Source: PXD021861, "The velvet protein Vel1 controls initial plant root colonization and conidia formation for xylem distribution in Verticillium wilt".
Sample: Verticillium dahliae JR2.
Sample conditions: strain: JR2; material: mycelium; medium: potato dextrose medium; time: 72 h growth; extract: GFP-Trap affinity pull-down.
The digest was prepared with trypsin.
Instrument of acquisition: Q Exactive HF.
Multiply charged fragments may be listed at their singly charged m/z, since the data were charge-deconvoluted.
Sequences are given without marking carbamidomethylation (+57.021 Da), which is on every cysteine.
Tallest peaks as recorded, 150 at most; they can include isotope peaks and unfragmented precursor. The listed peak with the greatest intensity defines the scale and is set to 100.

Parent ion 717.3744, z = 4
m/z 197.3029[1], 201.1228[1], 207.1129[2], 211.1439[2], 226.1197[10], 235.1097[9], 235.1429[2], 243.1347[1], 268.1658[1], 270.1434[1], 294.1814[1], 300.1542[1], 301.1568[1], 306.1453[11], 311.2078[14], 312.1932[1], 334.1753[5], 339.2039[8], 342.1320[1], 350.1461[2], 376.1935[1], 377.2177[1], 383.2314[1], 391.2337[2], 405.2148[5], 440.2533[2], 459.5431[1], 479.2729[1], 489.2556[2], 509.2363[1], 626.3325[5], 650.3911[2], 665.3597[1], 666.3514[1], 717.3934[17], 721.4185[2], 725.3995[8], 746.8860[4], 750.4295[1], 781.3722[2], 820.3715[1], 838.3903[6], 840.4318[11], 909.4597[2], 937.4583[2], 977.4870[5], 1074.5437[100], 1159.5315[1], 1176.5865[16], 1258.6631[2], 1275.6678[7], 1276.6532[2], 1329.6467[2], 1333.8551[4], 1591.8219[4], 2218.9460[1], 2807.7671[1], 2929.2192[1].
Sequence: AGPIPITAGPEDGVVYAAIPHDVHLNSR (99%)
Precursor neutral mass: 2865.468 Da
Order not shown by the fragments: A1-P3, P5-T7, G9-G13, A18-I19, H24-L25, N26-R28
Explained peaks:
- y(3), 376.1935
- y(5), 626.3325
- y(6), 725.3995
- y(7), 840.4318
- y(8), 977.4870
- y(8)++, 489.2556
- y(9), 1074.5437
- y(11), 1258.6631
- y(12)++, 665.3597
- y(13)++, 746.8860
- y(14), 1591.8219
- b(3), 226.1197
- b(4), 339.2039
- b(7), 650.3911
- b(8), 721.4185
- b(13), 1176.5865
- b(14), 1275.6678
- a(4), 311.2078
- int. YA-CO, 207.1129
- int. PI, 211.1439
- int. YA, 235.1097
- int. GPI, 268.1658
- int. PIT-H2O, 294.1814
- int. YAA, 306.1453
- int. PIT, 312.1932
- int. VYA, 334.1753
- int. PED, 342.1320
- int. PHD, 350.1461
- int. PITA, 383.2314
- int. VYAA, 405.2148
- int. PITAG, 440.2533